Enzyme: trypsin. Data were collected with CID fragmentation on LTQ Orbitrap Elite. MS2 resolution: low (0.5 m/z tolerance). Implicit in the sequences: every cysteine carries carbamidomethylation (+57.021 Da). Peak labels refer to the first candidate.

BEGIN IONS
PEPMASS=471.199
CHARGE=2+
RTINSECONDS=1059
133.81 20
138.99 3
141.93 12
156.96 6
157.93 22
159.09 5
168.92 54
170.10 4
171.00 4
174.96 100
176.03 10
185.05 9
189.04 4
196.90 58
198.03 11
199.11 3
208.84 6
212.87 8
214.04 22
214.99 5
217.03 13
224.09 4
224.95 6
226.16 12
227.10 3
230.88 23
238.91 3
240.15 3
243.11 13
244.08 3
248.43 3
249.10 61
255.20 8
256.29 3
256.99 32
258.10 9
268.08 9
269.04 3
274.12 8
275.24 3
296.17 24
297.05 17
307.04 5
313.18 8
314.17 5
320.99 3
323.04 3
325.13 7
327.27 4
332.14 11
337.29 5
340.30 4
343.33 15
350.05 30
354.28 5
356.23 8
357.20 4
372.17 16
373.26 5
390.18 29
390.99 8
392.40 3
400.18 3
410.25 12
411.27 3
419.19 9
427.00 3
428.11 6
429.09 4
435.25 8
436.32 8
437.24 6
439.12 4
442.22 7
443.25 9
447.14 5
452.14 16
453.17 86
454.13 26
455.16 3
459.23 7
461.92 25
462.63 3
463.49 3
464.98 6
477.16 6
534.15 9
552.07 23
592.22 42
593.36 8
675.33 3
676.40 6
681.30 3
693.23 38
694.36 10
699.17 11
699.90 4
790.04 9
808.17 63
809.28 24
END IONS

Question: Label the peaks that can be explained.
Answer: y2 (249.10), y3 (350.05), y4 (464.98), y5 (552.07), y6 (699.17), b2 (243.11), b3 (390.18), b4 (477.16), b5 (592.22), b6 (693.23), b7 (808.17), y4-H2O (447.14), b3-H2O (372.17), b4-H2O (459.23), b6-H2O (675.33), b3 iso1 (390.99), b5 iso1 (593.36), b6 iso1 (694.36), b7 iso1 (809.28)

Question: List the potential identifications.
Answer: KNFSDTDD (almost certain, 99%)

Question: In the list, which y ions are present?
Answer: y2, y3, y4, y5 and y6.